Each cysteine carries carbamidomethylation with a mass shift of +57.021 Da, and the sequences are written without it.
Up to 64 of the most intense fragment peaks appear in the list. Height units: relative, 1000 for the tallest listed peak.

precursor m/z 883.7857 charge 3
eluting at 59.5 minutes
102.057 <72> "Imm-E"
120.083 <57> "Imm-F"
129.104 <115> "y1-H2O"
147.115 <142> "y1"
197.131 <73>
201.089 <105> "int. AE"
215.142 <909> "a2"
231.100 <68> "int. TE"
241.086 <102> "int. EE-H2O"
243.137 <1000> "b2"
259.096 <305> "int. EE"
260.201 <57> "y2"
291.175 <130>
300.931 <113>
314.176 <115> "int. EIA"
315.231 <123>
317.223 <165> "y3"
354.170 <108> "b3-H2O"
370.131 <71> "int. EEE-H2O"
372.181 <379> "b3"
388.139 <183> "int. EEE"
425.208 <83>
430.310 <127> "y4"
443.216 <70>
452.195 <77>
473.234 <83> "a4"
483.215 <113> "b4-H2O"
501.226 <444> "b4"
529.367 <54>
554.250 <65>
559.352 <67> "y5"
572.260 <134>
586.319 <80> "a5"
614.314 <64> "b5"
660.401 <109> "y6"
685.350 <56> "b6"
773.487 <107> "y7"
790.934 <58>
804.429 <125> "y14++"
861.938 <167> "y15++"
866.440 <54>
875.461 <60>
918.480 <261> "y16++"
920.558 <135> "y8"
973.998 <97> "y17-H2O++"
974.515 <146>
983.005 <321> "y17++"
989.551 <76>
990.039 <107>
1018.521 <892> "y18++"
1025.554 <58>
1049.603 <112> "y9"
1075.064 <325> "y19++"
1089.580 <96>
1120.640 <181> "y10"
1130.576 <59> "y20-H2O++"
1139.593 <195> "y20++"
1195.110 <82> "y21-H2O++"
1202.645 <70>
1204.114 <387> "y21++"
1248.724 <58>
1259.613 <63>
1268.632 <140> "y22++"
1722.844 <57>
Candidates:
1. IEEEIAELDDDEKAEFLTELGIK, 99%
Chemical formula: C116H185N25O45 | Calculated mass: 2648.2956 Da | Explained intensity: 83% | Cleavages seen: 19 of 22 | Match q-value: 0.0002 | Protein: Ribosome-binding ATPase YchF (ychF, A0AAW9KBN5) | Protein positions: 243-265 | Taxon: Carnobacterium maltaromaticum | Neutral mass: 2648.335 Da | Order not fixed by the main ion series: D10-K13

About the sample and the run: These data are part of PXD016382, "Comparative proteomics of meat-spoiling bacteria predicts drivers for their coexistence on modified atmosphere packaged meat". Recorded for this sample: material: bacterial cells; medium: meat simulation medium; time: exponential growth phase. Protease: trypsin. Instrument = Q Exactive HF-X; fragmentation = HCD.